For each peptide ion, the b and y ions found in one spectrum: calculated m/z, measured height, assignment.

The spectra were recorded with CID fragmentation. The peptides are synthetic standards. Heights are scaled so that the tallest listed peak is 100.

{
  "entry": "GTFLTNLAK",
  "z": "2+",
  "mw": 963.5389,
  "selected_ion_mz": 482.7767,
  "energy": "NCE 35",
  "peaks": {"147.113": [5, "y1"], "159.076": [9, "b2"], "218.150": [8, "y2"], "306.145": [13, "b3"], "331.234": [3, "y3"], "403.742": [100, "y7 2+"], "419.229": [32, "b4"], "445.277": [23, "y4"], "454.266": [2, "y8 2+"], "520.277": [13, "b5"], "546.325": [86, "y5"], "634.320": [1, "b6"], "659.409": [55, "y6"], "747.404": [7, "b7"], "806.477": [56, "y7"], "818.441": [12, "b8"]}
}

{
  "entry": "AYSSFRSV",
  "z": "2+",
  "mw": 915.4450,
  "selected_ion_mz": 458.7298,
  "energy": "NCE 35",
  "peaks": {"205.118": [3, "y2"], "235.108": [39, "b2"], "322.140": [12, "b3"], "341.680": [4, "y6 2+"], "361.219": [5, "y3"], "400.190": [2, "b7 2+"], "409.172": [3, "b4"], "423.211": [4, "y7 2+"], "508.288": [14, "y4"], "556.240": [2, "b5"], "595.320": [20, "y5"], "682.352": [100, "y6"], "712.341": [6, "b6"], "799.373": [3, "b7"]}
}

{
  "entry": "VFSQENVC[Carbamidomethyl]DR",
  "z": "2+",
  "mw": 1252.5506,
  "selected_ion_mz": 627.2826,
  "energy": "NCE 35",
  "peaks": {"247.144": [21, "b2"], "290.146": [7, "y2"], "334.176": [7, "b3"], "450.177": [59, "y3"], "460.698": [5, "y7 2+"], "462.235": [4, "b4"], "504.214": [50, "y8 2+"], "549.245": [17, "y4"], "577.748": [25, "y9 2+"], "591.277": [15, "b5"], "663.288": [42, "y5"], "705.320": [7, "b6"], "792.331": [42, "y6"], "804.389": [16, "b7"], "920.389": [18, "y7"], "964.419": [3, "b8"], "1007.421": [100, "y8"], "1079.446": [4, "b9"], "1154.490": [2, "y9"]}
}

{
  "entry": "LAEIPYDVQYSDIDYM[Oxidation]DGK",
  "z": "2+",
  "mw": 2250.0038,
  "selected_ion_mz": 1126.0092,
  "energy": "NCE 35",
  "peaks": {"427.255": [6, "b4"], "466.197": [2, "y4"], "629.260": [6, "y5"], "687.371": [1, "b6"], "744.287": [12, "y6"], "802.398": [3, "b7"], "857.371": [6, "y7"], "901.467": [8, "b8"], "912.885": [100, "y15 2+"], "969.427": [21, "y16 2+"], "972.398": [7, "y8"], "1029.525": [7, "b9"], "1033.949": [3, "y17 2+"], "1059.430": [19, "y9"], "1192.589": [7, "b10"], "1222.493": [18, "y10"], "1279.620": [3, "b11"], "1350.552": [14, "y11"], "1394.647": [4, "b12"], "1449.620": [10, "y12"], "1507.731": [7, "b13"], "1564.647": [8, "y13"], "1622.758": [5, "b14"], "1727.710": [2, "y14"], "1785.822": [2, "b15"], "1824.763": [56, "y15"], "1932.857": [1, "b16"]}
}

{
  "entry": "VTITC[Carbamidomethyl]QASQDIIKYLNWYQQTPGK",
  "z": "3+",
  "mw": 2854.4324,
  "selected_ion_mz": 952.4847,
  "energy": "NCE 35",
  "peaks": {"301.187": [14, "y3"], "314.207": [1, "b3"], "402.235": [13, "y4"], "411.211": [2, "y7 2+"], "415.255": [4, "b4"], "504.251": [6, "y8 2+"], "530.293": [11, "y5"], "561.272": [5, "y9 2+"], "575.286": [6, "b5"], "617.814": [2, "y10 2+"], "658.352": [23, "y6"], "699.346": [8, "y11 2+"], "703.344": [6, "b6"], "729.885": [5, "b13 2+"], "763.394": [37, "y12 2+"], "774.381": [14, "b7"], "811.416": [31, "b14 2+"], "819.936": [27, "y13 2+"], "821.415": [60, "y7"], "861.413": [6, "b8"], "867.958": [22, "b15 2+"], "876.478": [8, "y14 2+"], "924.980": [45, "b16 2+"], "933.991": [17, "y15 2+"], "989.472": [11, "b9"], "998.020": [8, "y16 2+"], "1007.495": [42, "y8"], "1018.019": [21, "b17 2+"], "1041.536": [51, "y17 2+"], "1077.055": [54, "y18 2+"], "1099.551": [14, "b18 2+"], "1104.499": [22, "b10"], "1121.537": [77, "y9"], "1141.084": [41, "y19 2+"], "1163.580": [20, "b19 2+"], "1217.583": [14, "b11"], "1221.099": [74, "y20 2+"], "1227.610": [25, "b20 2+"], "1234.621": [13, "y10"], "1271.623": [100, "y21 2+"], "1278.134": [23, "b21 2+"], "1326.660": [4, "b22 2+"], "1328.165": [34, "y22 2+"], "1330.667": [16, "b12"], "1355.171": [6, "b23 2+"], "1378.689": [5, "y23 2+"], "1397.685": [8, "y11"], "1458.762": [3, "b13"], "1621.825": [2, "b14"], "1734.909": [4, "b15"], "1751.948": [2, "y14"]}
}

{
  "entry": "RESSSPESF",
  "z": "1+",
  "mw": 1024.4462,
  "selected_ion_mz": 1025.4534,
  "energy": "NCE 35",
  "peaks": {"373.183": [2, "b3"], "460.215": [7, "b4"], "479.214": [9, "y4"], "547.247": [12, "b5"], "566.246": [2, "y5"], "644.300": [4, "b6"], "773.342": [100, "b7"], "860.374": [25, "b8"], "869.352": [3, "y8"]}
}

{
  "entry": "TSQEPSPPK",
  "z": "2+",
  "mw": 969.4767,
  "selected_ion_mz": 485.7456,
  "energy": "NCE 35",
  "peaks": {"147.113": [2, "y1"], "189.087": [22, "b2"], "244.166": [7, "y2"], "263.155": [6, "y5 2+"], "317.146": [3, "b3"], "341.218": [51, "y3"], "391.706": [73, "y7 2+"], "428.250": [15, "y4"], "435.222": [18, "y8 2+"], "446.188": [59, "b4"], "525.303": [100, "y5"], "543.241": [3, "b5"], "630.273": [21, "b6"], "654.346": [53, "y6"], "727.326": [5, "b7"], "782.404": [72, "y7"], "824.378": [3, "b8"], "869.436": [5, "y8"]}
}